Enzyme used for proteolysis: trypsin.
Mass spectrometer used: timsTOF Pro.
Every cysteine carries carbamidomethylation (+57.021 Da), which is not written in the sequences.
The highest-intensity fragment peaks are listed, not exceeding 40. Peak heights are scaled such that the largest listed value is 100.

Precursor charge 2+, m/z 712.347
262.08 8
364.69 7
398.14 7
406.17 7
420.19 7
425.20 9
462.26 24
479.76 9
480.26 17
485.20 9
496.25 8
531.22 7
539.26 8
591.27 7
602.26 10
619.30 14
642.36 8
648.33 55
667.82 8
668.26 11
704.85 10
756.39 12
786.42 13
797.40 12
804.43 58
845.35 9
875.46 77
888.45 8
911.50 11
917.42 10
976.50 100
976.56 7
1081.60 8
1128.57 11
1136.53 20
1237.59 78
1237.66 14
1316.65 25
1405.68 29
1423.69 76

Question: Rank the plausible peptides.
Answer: SVTCTAGVWSEVK, probability 0.99

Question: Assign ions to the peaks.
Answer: {"262.08": "internal-TC", "462.26": "y(4)", "479.76": "y(9)-H2O^2", "531.22": "b(5)-H2O", "602.26": "b(6)-H2O", "619.30": "y(11)^2", "648.33": "y(5)", "786.42": "y(7)-H2O", "804.43": "y(7)", "875.46": "y(8)", "976.50": "y(9)", "1136.53": "y(10)", "1237.59": "y(11)", "1423.69": "p"}

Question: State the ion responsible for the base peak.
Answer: Identity of m/z 976.50: y(9) - the last 9 residues (TAGVWSEVK), charge 1+.

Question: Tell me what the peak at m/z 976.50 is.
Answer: The m/z 976.50 peak is y(9), meaning the last 9 residues (TAGVWSEVK), charge 1+.

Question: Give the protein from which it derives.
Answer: Membrane cofactor protein isoform X1 (LOC106567155, A0A1S3LL81, Salmo salar), residues 73 to 85; number of other genes with the same peptide: 1.